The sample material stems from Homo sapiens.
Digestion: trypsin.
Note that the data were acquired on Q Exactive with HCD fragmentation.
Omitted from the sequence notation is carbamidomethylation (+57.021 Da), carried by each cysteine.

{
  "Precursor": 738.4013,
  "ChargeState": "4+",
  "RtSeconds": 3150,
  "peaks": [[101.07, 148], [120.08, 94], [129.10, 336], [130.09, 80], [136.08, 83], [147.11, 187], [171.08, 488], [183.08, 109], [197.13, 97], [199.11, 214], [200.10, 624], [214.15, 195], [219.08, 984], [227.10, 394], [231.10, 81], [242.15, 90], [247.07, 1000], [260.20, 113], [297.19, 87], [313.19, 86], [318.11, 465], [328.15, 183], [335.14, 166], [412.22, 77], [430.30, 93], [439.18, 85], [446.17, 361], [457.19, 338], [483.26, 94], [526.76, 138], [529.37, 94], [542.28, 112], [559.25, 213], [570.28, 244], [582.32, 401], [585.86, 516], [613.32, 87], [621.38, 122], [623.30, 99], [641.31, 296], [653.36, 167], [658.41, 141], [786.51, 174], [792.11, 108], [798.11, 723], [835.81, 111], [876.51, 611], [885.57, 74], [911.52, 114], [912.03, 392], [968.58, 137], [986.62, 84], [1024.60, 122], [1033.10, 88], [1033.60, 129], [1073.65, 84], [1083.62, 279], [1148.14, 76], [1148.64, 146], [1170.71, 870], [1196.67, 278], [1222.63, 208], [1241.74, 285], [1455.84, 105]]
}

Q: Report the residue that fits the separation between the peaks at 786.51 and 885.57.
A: Peak-to-peak difference 99.06; matches valine (V), residue mass 99.07.

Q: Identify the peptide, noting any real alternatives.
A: DMAQLPETEIAPAKDVAPSTVKEVGLLK, 99%

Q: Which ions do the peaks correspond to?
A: b2 = 247.07, a2 = 219.08, y11 = 1170.71, y23+++ = 798.11, int(AQ) = 200.10, y17++ = 876.51, y11++ = 585.86, b3 = 318.11, int(PAKDVA) = 582.32, int(PE) = 227.10, y18++ = 912.03, b4 = 446.17, int(PETE) = 457.19, y1-H2O = 129.10, int(PETEIA) = 641.31, y12 = 1241.74, y21++ = 1083.62, y23++ = 1196.67, int(PETEI) = 570.28, int(PE-CO) = 199.11, b5 = 559.25, int(QL-CO) = 214.15, y1 = 147.11, int(PET) = 328.15, y7 = 786.51, Q immonium = 101.07, y22++ M+1 = 1148.64, y6 = 658.41, y19++ = 968.58, y20++ M+1 = 1033.60, y12++ = 621.38, y2 = 260.20, y24+++ = 835.81, y14 = 1455.84, y5 = 529.37, y4 = 430.30, int(QL) = 242.15, y20++ = 1033.10, int(PAK) = 297.19, int(AQL) = 313.19, y9 = 986.62, y10 = 1073.65, int(ET) = 231.10, y1-NH3 = 130.09, int(PAKD) = 412.22, y22++ = 1148.14, y8 = 885.57

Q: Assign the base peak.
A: m/z: 247.07 | Ion: b2 | Description: the first 2 residues (DM), charge 1+